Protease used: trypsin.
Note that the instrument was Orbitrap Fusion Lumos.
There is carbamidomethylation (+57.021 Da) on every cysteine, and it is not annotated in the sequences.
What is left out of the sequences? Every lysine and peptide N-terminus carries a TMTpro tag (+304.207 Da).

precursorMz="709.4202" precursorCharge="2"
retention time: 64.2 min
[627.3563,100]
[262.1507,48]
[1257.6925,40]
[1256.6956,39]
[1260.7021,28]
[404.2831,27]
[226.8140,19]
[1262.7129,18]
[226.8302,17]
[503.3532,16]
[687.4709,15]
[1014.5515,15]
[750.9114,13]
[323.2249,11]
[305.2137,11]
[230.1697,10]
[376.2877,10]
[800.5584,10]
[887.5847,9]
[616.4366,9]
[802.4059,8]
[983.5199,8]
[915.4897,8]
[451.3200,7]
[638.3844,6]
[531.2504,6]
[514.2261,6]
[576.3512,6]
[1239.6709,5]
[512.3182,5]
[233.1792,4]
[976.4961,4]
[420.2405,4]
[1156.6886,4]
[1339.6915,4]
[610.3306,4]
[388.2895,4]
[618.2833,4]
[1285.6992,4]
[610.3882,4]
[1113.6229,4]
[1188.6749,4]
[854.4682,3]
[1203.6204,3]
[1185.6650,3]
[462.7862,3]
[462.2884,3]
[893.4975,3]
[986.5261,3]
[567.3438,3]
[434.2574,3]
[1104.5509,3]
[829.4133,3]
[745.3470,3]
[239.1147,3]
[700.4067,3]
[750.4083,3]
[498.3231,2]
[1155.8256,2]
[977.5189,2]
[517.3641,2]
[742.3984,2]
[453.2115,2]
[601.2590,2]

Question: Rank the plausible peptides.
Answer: VVIAISPGDSR (99%)

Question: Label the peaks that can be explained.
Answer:
- y_2, 262.1507
- intact tag, 305.2137
- a_1, 376.2877
- b_1, 404.2831
- b_2, 503.3532
- y_5-NH3, 514.2261
- y_5, 531.2504
- y_6-NH3, 601.2590
- b_3, 616.4366
- y_6, 618.2833
- b_4, 687.4709
- precursor-H2O++, 700.4067
- b_5, 800.5584
- y_8, 802.4059
- b_6, 887.5847
- y_9, 915.4897
- y_10, 1014.5515
- b_9, 1156.6886

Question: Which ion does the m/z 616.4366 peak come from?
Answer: Assignment for m/z 616.4366: b_3, i.e. the first 3 residues (VVI), charge 1+.

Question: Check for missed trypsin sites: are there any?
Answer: It has none.

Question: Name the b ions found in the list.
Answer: b1, b2, b3, b4, b5, b6 and b9.

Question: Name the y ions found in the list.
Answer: y2, y5, y6, y8, y9 and y10.